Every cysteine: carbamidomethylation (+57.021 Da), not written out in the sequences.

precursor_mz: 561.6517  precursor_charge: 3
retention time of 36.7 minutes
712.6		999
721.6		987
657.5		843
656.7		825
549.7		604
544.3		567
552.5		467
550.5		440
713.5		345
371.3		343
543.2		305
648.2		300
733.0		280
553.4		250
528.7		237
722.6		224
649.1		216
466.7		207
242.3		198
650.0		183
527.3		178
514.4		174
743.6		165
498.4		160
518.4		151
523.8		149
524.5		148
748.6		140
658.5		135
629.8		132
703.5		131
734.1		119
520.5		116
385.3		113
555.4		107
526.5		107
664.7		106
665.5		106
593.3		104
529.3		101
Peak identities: 385.3 [y3 +IPR], 498.4 [y4 +L], 544.3 [y10(2+)], 721.6 [y13(2+) +EPE], 242.3 [b2 +LK], 371.3 [b3 +E], 514.4 [b9(2+)], 543.2 [b10(2+) +G], 593.3 [b11(2+) +T], 656.7 [y6 or y12(2+)]
Top candidate: LKEPEKNSTGTLIPR
Confidence in the match: almost certain, 99%
Runners-up: none close
Mods: none
Calculated mass: 1681.9363 Da
Precursor mass error: -1.8 ppm
Neutral mass: 1681.933 Da
Residues the ladder does not order: L1-K2, P4-E5, K6-T9, I13-R15

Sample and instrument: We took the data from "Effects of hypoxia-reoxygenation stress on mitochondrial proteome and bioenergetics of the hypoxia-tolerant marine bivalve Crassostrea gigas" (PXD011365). The biological material was derived from Magallana gigas. Sample details: material: gill mitochondria; extract: phosphoprotein-enriched mitochondrial proteins. Digestion of the proteins employed trypsin. The fragments were produced by CID. Expect fragment mass errors of up to 0.5 m/z.